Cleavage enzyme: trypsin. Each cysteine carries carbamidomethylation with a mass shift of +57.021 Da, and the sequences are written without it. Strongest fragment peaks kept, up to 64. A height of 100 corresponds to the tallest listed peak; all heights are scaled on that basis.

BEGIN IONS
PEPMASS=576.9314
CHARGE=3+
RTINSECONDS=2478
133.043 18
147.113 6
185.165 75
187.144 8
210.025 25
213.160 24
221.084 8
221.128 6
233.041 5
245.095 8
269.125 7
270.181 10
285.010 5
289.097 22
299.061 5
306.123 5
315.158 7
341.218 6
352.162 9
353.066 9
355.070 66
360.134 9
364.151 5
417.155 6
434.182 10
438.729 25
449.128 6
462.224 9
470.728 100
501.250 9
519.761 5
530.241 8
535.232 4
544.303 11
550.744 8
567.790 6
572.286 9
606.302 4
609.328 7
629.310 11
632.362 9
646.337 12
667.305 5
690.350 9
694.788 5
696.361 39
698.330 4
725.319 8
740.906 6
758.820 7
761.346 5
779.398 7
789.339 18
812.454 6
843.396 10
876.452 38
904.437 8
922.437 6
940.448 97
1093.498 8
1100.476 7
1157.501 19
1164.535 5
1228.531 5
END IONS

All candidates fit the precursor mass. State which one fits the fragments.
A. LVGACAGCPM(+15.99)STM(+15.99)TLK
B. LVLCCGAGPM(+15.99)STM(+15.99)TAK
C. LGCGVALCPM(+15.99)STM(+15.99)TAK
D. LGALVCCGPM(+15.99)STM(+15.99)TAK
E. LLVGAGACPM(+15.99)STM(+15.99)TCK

LVGACAGCPM(+15.99)STM(+15.99)TLK, labeled A. Count the b and y ions that match: 19 for A, 3 for B, 1 for C, 1 for D and 1 for E.

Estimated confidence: very high, 99%
Ions assigned:
Imm-C(cam) 133.043
y1 147.113
a2 185.165
b2 213.160
internal PM(+15.99) 245.095
b3 270.181
internal GAC 289.097
b4 341.218
internal GACA 360.134
y8-CH4SO^2+ 438.729
internal CAGC 449.128
y8^2+ 470.728
b5 501.250
y9^2+ 550.744
b6 572.286
y5 609.328
b7 629.310
y6-CH4SO 632.362
y12^2+ 694.788
y6 696.361
y14^2+ 758.820
a8 761.346
y7-CH4SO 779.398
b8 789.339
y7 843.396
y8-CH4SO 876.452
y8-H2O 922.437
y8 940.448
y10-CH4SO 1093.498
y9 1100.476
y10 1157.501
y11-CH4SO 1164.535
y11 1228.531